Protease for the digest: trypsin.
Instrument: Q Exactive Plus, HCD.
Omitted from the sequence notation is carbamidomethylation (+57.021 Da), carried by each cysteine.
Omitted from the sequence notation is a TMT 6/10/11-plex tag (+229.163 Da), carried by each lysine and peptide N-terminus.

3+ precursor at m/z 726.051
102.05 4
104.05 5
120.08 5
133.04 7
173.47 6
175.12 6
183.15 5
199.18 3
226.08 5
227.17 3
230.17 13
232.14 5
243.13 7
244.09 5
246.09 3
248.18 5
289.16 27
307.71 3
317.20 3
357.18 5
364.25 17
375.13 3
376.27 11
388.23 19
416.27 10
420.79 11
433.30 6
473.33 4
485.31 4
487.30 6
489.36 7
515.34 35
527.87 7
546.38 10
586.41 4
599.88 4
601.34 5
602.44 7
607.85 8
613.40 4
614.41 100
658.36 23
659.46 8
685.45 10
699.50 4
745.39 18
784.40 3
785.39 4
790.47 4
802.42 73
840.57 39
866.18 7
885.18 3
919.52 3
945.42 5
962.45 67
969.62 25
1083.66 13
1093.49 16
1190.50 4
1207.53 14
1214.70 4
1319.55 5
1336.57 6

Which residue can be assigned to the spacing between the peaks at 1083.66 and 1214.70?
The gap is 131.04, which matches methionine (M), residue mass 131.04.

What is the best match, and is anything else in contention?
SVVVLLENMCGSGNVVGGR
Assignment confidence: high
Not ruled out: none

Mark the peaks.
175.12: y1+
232.14: y2+
289.16: y3+
388.23: y4+
487.30: y5+
601.34: y6+
658.36: y7+
745.39: y8+
802.42: y9+
962.45: y10+
1093.49: y11+
1207.53: y12+
1336.57: y13+
317.20: b1+
416.27: b2+
515.34: b3+
614.41: b4+
840.57: b6+
969.62: b7+
1083.66: b8+
1214.70: b9+
784.40: y9-H2O+
785.39: y9-NH3+
945.42: y10-NH3+
1190.50: y12-NH3+
1319.55: y13-NH3+
586.41: a4+
199.18: int(LL-CO)
226.08: int(EN-H2O)
227.17: int(LL)
243.13: int(LE)
244.09: int(EN)
246.09: int(NM)
357.18: int(LEN)
375.13: int(ENM)
102.05: imm. E
104.05: imm. M
133.04: imm. C(cam)
230.17: whole tag

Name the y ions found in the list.
y1, y2, y3, y4, y5, y6, y7, y8, y9, y10, y11, y12 and y13.

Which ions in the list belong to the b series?
b1, b2, b3, b4, b6, b7, b8 and b9.

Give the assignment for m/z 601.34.
m/z 601.34 = y6+; the last 6 residues (NVVGGR), charge 1+.